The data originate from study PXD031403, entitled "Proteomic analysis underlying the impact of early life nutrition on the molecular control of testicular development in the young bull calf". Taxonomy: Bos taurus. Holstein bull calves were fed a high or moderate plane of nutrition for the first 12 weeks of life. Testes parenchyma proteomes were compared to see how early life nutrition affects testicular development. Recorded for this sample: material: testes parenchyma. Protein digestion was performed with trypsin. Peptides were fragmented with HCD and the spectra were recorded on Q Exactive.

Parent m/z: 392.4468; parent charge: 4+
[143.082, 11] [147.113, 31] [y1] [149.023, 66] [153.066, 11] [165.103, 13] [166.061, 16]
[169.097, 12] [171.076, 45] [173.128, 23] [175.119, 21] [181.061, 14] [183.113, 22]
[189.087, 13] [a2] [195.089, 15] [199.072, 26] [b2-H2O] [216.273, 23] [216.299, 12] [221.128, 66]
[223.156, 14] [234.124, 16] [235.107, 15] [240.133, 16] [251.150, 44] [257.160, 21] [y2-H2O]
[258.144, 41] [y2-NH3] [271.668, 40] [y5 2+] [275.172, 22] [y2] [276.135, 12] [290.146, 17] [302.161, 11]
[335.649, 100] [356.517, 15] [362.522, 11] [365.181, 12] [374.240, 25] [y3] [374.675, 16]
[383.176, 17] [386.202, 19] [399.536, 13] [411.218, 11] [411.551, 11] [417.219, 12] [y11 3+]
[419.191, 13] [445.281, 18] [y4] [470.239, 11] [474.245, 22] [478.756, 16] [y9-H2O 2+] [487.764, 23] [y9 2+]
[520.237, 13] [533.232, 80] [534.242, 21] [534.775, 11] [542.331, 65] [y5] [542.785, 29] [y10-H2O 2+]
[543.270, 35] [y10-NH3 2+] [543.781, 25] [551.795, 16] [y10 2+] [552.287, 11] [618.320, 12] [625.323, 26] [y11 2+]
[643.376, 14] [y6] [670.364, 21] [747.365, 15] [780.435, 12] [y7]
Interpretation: ESTFQGHHTPAVQK
Confidence: 99%
Mods: none; Chemical formula: C68H103N21O22; Precursor error: -0.4 ppm; Cleavages seen: 10 of 13; Residues whose order the peaks leave open: E1-T3, G6-H7